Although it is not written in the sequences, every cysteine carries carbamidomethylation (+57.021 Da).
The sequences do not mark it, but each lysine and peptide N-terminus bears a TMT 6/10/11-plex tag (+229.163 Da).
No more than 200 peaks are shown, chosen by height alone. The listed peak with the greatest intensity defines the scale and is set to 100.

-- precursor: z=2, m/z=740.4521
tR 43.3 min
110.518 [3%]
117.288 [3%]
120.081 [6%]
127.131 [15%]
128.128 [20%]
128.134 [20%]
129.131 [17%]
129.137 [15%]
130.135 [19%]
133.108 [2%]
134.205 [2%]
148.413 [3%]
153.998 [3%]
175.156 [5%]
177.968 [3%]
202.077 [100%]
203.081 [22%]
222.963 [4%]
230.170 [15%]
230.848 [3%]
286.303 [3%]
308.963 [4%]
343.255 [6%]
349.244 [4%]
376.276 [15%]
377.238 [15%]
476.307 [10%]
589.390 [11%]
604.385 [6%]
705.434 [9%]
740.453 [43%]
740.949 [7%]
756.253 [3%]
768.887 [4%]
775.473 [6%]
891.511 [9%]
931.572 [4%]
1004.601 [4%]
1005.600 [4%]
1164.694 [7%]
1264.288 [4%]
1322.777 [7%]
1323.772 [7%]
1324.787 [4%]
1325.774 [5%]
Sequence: FVLWTIDK (prob. 99%)
Modifications: only the fixed ones
Molecular formula: C67[13C]8H116N12[15N]2O16
Bonds covered: 6 of 7
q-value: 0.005
Precursor neutral mass: 1478.890 Da
Residues the ladder does not order: I6-D7
Ions assigned: Imm-F 120.081, reporter 127.131, reporter 128.128, reporter 128.134, reporter 129.131, reporter 129.137, reporter 130.135, tag ion 230.170, a1+ 349.244, y1+ 376.276, b1+ 377.238, b2+ 476.307, b3+ 589.390, y3+ 604.385, y4+ 705.434, prec++ 740.453, prec++ iso1 740.949, b4+ 775.473, y5+ 891.511, y6+ 1004.601, y6+ iso1 1005.600

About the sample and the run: This one is from Chryseobacterium sp. P567. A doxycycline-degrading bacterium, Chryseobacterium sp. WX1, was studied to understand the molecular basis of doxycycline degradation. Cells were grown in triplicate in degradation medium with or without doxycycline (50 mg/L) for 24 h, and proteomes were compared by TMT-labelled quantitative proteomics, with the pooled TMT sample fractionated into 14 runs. Sample details: strain: WX1; material: cells; time: 24 h; medium: doxycycline degradation medium. Peptides were produced with trypsin as the protease. MS2 spectra: HCD, acquired on Orbitrap Exploris 480.